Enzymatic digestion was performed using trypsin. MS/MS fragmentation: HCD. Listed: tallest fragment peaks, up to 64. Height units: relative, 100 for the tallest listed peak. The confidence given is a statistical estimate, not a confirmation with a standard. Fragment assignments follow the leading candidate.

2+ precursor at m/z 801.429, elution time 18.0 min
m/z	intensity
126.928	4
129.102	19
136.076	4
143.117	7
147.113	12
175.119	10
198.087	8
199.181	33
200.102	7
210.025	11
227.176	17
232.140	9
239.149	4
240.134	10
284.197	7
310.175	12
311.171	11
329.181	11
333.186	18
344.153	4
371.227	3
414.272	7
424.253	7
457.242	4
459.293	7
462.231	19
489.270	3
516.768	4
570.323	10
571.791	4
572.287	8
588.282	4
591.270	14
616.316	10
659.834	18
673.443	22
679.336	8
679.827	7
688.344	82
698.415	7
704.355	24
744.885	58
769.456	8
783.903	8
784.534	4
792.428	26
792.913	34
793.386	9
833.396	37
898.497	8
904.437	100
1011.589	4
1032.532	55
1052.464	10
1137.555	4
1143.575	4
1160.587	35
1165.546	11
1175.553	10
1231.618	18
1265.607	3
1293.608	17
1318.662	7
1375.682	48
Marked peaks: 175.119 y1 | 199.181 a2 | 200.102 internal-AQ | 227.176 b2 | 232.140 y2 | 284.197 b3 | 311.171 internal-KAE-18 | 329.181 internal-KAE | 333.186 y3 | 344.153 internal-GSAQ | 371.227 b4 | 424.253 b5-18 | 457.242 internal-QKAE | 462.231 y4 | 516.768 y9^2 | 570.323 b6 | 571.791 y10-18^2 | 572.287 y10-17^2 | 591.270 y5 | 616.316 y11^2 | 659.834 y12^2 | 679.336 y13-18^2 | 679.827 y13-17^2 | 688.344 y13^2 | 698.415 b7 | 704.355 y6 | 744.885 y14^2 | 769.456 b8 | 792.428 precursor-18^2 | 792.913 precursor-17^2 | 833.396 y7 | 898.497 b9 | 904.437 y8 | 1011.589 b10 | 1032.532 y9 | 1143.575 y10-17 | 1160.587 y10 | 1231.618 y11 | 1318.662 y12 | 1375.682 y13
Interpretation: ILGSAQKAELEETGR - very high, 99%
Elemental formula: C67H116N20O25; Theoretical neutral mass: 1600.8420 Da; Cleavages seen: 14 of 14; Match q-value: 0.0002; Measured neutral mass: 1600.843 Da